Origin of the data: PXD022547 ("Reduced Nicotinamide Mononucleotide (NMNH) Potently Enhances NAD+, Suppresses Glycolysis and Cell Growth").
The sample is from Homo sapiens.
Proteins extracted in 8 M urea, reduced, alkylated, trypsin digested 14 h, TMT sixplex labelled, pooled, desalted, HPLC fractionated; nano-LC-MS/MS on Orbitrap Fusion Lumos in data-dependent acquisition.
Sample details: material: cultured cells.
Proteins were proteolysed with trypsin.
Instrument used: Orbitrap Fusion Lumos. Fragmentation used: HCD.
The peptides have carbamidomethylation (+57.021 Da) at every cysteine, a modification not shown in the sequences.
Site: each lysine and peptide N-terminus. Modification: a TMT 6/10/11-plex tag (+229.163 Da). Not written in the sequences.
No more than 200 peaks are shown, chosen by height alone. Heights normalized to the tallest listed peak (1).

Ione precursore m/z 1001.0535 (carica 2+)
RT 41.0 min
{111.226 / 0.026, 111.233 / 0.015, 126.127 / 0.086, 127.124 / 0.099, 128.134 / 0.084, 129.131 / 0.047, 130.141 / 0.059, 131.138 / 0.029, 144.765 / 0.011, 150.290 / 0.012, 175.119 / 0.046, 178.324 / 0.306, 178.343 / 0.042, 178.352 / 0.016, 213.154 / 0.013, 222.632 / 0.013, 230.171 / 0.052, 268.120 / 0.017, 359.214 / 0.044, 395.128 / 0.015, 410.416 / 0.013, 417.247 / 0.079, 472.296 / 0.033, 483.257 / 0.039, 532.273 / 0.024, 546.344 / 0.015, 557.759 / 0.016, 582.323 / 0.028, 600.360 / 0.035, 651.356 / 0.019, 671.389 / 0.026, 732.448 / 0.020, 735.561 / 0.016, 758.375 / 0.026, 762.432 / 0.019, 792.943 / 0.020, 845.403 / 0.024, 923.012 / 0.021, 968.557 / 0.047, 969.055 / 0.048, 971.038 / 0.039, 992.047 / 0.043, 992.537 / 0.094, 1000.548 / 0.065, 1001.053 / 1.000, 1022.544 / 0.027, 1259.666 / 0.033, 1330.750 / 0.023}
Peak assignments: y1 +R at 175.119 | y3 +LE at 417.247 | y4 +D at 532.273 | y6 +PE at 758.375 | y7 +S at 845.403 | y9 +GK at 1259.666 | b1 +E at 359.214 | b2 +L at 472.296 | b3 +Q at 600.360 | b4 +A at 671.389 | b11(2+) at 792.943 | precursor-H2O(2+) at 992.047 | precursor-NH3(2+) at 992.537 | precursor(2+) at 1001.053 | tag ion at 230.171 | reporter at 126.127 | reporter at 127.124 | reporter at 128.134 | reporter at 129.131 | reporter at 130.141 | reporter at 131.138
Top hit: ELQAAGKSPEDLER, 0.99
Mods: only the fixed ones
Molecular formula: C80[13C]8H147N21[15N]2O29
Monoisotopic mass: 2000.0944 Da
Precursor error: -1.0 ppm
Matched intensity: 68%
Cleavages seen: 10 of 13
Taxon: Homo sapiens
Observed mass: 2000.092 Da
Order taken from the database: G6-K7, P9-E10, L12-E13